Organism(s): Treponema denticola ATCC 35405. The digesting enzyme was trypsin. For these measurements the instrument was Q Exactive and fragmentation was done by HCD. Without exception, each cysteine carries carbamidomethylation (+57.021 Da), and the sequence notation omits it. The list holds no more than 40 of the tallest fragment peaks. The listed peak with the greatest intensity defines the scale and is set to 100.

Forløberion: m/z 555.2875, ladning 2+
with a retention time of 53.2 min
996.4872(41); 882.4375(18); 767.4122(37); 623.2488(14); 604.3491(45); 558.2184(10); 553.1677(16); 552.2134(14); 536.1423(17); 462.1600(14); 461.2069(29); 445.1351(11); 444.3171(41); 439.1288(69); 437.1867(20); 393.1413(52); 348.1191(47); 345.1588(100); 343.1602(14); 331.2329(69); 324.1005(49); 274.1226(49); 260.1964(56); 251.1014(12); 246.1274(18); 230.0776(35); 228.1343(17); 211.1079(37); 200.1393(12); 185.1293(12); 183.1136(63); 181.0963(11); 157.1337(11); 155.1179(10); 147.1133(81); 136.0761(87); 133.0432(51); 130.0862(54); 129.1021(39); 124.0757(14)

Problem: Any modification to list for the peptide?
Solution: The answer is no.

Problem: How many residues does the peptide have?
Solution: Residues: 9.

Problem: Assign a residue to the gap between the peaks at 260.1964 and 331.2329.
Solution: The residue matching the gap of 71.0365 is alanine (A), residue mass 71.0371.

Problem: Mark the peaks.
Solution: 147.11 y1; 260.20 y2; 331.23 y3; 444.32 y4; 604.35 y5; 767.41 y6; 882.44 y7; 996.49 y8; 228.13 b2; 343.16 b3; 129.10 y1-H2O; 130.09 y1-NH3; 211.11 b2-NH3; 200.14 a2; 157.13 int LA-CO; 185.13 int LA; 230.08 int ND; 246.13 int CL-CO; 274.12 int CL; 324.10 int YC; 345.16 int CLA; 393.14 int NDY; 437.19 int YCL; 439.13 int DYC; 552.21 int DYCL; 553.17 int NDYC; 133.04 imm C(cam); 136.08 imm Y

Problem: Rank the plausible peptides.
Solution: INDYCLAIK 0.99

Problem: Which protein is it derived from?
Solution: Oligopeptide/dipeptide ABC transporter, periplasmic peptide-binding protein, putative (TDE_0985, Q73P15), residues 199 to 207.

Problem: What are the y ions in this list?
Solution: y1, y2, y3, y4, y5, y6, y7 and y8.

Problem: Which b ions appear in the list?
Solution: b2 and b3.

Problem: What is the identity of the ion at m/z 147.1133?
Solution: Assignment for m/z 147.1133: y1, i.e. the last residue (K), charge 1+.